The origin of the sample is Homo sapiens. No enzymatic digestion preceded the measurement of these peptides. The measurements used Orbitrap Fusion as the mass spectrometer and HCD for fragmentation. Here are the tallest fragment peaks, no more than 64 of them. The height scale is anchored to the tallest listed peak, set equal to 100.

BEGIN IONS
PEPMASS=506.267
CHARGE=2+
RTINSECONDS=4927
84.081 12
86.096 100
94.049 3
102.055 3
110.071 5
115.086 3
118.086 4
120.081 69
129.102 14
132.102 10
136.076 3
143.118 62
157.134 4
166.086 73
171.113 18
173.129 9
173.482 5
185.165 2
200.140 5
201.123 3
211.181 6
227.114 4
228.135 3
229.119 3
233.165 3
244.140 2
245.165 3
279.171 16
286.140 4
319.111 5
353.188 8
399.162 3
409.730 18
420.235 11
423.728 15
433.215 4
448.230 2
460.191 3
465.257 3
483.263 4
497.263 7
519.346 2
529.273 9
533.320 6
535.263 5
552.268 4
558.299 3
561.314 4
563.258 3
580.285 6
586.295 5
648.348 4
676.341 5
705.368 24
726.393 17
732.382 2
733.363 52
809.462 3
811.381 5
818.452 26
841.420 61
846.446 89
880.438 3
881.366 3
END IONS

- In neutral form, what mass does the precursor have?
  Subtract 1.00728 from the m/z and multiply the result by 2: 1010.519 Da.

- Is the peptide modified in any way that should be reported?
  No, there is none to report.

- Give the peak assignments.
  166.09 (y(1)), 279.17 (y(2)), 483.26 (y(4)), 726.39 (y(6)), 841.42 (y(7)), 171.11 (b(2)), 286.14 (b(3)), 529.27 (b(5)), 586.30 (b(6)), 733.36 (b(7)), 846.45 (b(8)), 423.73 (b(8)²⁺), 143.12 (a(2)), 558.30 (a(6)), 705.37 (a(7)), 818.45 (a(8)), 497.26 (precursor-H2O²⁺), 201.12 (LD-CO internal), 229.12 (LD internal), 244.14 (SR internal), 448.23 (SRGF internal), 86.10 (immonium L/I), 120.08 (immonium F)

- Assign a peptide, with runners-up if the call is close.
  GLDSRGFLF (confidence 99%)

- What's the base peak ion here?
  The peak at m/z 86.096 is immonium L/I: the immonium ion of leucine or isoleucine.

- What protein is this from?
  Adenine phosphoribosyltransferase (APRT, P07741), residues 63 to 71.